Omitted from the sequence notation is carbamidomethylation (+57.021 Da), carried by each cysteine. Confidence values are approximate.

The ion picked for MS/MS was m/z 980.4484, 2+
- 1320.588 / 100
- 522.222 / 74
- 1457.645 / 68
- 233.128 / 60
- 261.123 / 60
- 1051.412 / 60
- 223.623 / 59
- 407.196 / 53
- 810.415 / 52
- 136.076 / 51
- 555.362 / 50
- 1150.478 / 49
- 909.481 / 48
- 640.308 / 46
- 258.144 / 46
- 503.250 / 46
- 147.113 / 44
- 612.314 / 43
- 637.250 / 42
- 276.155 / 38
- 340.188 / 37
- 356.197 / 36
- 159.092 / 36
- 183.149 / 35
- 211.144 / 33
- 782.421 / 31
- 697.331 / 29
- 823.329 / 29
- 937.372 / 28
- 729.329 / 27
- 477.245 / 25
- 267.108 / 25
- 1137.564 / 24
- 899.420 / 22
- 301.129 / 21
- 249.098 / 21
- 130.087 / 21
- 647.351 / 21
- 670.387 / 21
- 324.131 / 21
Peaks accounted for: 130.087 -> y1-NH3 | 136.076 -> Y immonium | 147.113 -> y1 | 159.092 -> W immonium | 183.149 -> internal PI-CO | 211.144 -> internal PI | 233.128 -> a2 | 249.098 -> internal EH-H2O | 258.144 -> y2-H2O | 261.123 -> b2 | 267.108 -> internal EH | 276.155 -> y2 | 301.129 -> internal NW | 324.131 -> internal EHG | 340.188 -> internal PIE | 356.197 -> b3-H2O | 407.196 -> y3 | 477.245 -> internal PIEH | 503.250 -> b4 | 522.222 -> y4 | 612.314 -> a5 | 637.250 -> y5 | 640.308 -> b5 | 647.351 -> internal PIEHGI | 697.331 -> b6 | 729.329 -> y12^2+ | 782.421 -> a7 | 810.415 -> b7 | 823.329 -> y6 | 909.481 -> b8 | 937.372 -> y7 | 1051.412 -> y8 | 1137.564 -> b10 | 1150.478 -> y9 | 1320.588 -> y11 | 1457.645 -> y12
Interpretation: YPIEHGIVNNWDDMEK (prob. 0.99)
Chemical formula: C87H126N22O28S; Theoretical neutral mass: 1958.8833 Da; Precursor error: -0.5 ppm; Intensity explained: 91%; Cleavages seen: 13 of 15; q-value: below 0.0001; Observed mass: 1958.882 Da

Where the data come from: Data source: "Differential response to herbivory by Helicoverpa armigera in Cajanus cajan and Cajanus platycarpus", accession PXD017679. Sample source (organism): Cajanus cajan. Recorded for this sample: material: leaf. Cleavage enzyme: trypsin. Mass spectrometer used: Q Exactive HF.